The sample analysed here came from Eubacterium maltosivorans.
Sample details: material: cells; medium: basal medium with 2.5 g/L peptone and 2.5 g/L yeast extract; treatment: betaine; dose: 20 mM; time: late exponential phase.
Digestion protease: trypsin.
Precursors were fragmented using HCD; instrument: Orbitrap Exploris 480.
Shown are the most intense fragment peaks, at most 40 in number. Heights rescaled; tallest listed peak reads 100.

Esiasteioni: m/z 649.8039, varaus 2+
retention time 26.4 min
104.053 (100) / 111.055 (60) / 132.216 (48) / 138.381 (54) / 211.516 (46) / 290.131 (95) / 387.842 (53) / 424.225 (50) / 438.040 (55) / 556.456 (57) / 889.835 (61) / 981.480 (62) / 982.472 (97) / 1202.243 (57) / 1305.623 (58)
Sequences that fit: {"MWGAVAQMYNK": 0.60, "other": 0.40}
Observed mass: 1297.593 Da
Ion assignments: y3 = 424.225, y9 = 981.480, a2 = 290.131, Imm-M = 104.053